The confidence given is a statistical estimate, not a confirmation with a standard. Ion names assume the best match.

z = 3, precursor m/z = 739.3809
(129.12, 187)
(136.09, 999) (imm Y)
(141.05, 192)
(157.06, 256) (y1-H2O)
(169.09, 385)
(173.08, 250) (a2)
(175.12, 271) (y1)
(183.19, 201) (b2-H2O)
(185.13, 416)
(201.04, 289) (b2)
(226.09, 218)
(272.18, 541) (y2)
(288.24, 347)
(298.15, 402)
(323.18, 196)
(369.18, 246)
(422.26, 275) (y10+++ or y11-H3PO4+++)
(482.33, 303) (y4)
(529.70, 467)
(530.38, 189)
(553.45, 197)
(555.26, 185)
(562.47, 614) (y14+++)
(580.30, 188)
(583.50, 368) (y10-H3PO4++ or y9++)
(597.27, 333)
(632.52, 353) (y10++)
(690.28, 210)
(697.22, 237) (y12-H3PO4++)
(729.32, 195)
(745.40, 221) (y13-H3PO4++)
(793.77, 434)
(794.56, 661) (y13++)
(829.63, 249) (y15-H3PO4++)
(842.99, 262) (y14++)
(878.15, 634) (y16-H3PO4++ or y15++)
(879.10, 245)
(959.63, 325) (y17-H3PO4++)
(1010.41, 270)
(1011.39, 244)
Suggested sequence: VTYPAPPQVPPTRYS[+79.9663]PIPR
Estimated probability: 90%
Other possibilities: VTYPAPPQVPPT[+79.9663]RYSPIPR [10%]
Positional isomers that this scan does not fully resolve.
Mods: phosphorylation on S15
Chemical formula: C100H155N26O29P
Precursor error: +0.8 ppm
Intensity explained: 56%
Source protein: Disks large homolog 3 (Dlg3, P70175)
Species: Mus musculus
Neutral mass: 2215.121 Da

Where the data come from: Material from Mus musculus was analysed. The measurements were made on Orbitrap Fusion Lumos. Fragment masses are of low resolution, good to about 0.5 m/z.